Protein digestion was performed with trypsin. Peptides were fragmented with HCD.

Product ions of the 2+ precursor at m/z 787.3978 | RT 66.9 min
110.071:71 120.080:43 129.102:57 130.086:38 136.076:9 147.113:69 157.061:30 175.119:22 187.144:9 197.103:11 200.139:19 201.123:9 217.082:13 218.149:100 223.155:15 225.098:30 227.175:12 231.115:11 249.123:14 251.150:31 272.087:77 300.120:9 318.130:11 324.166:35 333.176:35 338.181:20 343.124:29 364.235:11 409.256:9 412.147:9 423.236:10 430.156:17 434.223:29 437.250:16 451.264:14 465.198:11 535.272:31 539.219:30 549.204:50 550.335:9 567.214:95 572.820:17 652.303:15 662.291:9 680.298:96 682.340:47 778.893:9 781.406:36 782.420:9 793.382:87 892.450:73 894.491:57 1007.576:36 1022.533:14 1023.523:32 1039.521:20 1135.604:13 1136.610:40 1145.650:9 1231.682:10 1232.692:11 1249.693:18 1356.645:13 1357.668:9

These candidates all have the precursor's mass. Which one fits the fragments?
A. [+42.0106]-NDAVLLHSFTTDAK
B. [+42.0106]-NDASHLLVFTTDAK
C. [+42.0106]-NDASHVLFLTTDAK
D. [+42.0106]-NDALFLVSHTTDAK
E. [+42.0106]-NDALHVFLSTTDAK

Answer: B
Matched b and y ions stand at 13 for A, 20 for B, 15 for C, 11 for D and 11 for E.

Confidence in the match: high, 99%
Ions assigned:
  218.15 y2
  680.30 b6
  567.21 b5
  793.38 b7
  272.09 b2
  892.45 b8
  110.07 imm H
  147.11 y1
  129.10 y1-H2O
  894.49 y8
  549.20 b5-H2O
  682.34 y6
  120.08 imm F
  130.09 y1-NH3
  1007.58 y9
  781.41 y7
  333.18 y3
  251.15 int HL
  535.27 y5
  225.10 int SH
  157.06 b1
  539.22 a5
  343.12 b3
  434.22 y4
  338.18 int SHL
  1039.52 b9
  200.14 y2-H2O
  572.82 y10++
  430.16 b4
  223.16 int HL-CO
  652.30 a6
  249.12 int FT
  451.26 int SHLL
  1356.65 b12
  217.08 int TD
  227.18 int LL
  465.20 int FTTD
  197.10 int SH-CO
  318.13 int TTD
  364.24 int HLL
  231.12 int FT-H2O
  300.12 int TTD-H2O
  201.12 y2-NH3
  662.29 b6-H2O
  412.15 b4-H2O